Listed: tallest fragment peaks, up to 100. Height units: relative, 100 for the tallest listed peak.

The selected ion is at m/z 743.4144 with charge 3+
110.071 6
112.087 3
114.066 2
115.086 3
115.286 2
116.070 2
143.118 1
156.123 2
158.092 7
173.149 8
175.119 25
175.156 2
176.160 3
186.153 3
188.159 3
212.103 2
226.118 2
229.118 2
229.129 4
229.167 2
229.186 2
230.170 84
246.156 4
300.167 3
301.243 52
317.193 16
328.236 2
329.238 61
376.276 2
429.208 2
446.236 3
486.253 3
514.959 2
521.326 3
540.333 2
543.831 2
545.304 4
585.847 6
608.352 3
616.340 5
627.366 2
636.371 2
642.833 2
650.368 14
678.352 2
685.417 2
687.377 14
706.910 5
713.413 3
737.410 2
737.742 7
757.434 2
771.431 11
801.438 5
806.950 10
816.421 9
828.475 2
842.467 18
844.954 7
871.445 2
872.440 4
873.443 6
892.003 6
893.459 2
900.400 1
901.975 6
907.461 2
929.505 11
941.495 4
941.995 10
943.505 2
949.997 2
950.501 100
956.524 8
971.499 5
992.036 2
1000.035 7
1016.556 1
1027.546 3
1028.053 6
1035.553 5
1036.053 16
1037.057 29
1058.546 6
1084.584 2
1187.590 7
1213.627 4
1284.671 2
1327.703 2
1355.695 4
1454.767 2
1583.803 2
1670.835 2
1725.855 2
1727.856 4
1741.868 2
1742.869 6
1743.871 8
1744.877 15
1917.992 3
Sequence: (tmt)-VPNSGK(tmt)EEIEAAVEAAR (0.99)
PTMs: a TMT 6/10/11-plex tag on the N-terminus and a TMT 6/10/11-plex tag on K6 | Calculated monoisotopic mass: 2227.2214 Da | Backbone bonds with an ion: 15 of 16 | Protein's organism: Mus musculus | Measured neutral mass: 2227.221 Da | Residues the ladder does not order: G5-K6
Peak assignments: {"imm R-NH3": 112.087, "y1-NH3": 158.092, "y1": 175.119, "internal PN": 212.103, "internal VE": 229.118, "y2-NH3": 229.129, "tag ion": 230.170, "y2": 246.156, "y3-NH3": 300.167, "a1": 301.243, "y3": 317.193, "b1": 329.238, "y4-NH3": 429.208, "y4": 446.236, "b6++": 521.326, "b3": 540.333, "y5": 545.304, "b7++": 585.847, "y6": 616.340, "b4": 627.366, "b8++": 650.368, "y7": 687.377, "b9++": 706.910, "internal PNSGK(tmt)": 713.413, "parent-H2O+++": 737.410, "parent-NH3+++": 737.742, "b10++": 771.431, "y13++": 801.438, "b11++": 806.950, "y8": 816.421, "b12++": 842.467, "y14++": 844.954, "b13++": 892.003, "y15-NH3++": 893.459, "y15++": 901.975, "y9": 929.505, "y16-H2O++": 941.495, "y16-NH3++": 941.995, "y16++": 950.501, "b14++": 956.524, "b15++": 992.036, "y10": 1058.546, "y11": 1187.590}

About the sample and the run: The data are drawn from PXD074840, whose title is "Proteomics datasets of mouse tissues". Species of origin: Mus musculus. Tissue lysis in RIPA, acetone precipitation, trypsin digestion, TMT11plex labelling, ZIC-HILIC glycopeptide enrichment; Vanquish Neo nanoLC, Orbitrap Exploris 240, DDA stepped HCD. Recorded for this sample: strain: C57BL/6N; sex: male and female mixed in TMT set. The digesting enzyme was trypsin. Which instrument and fragmentation? Orbitrap Exploris 240 and HCD.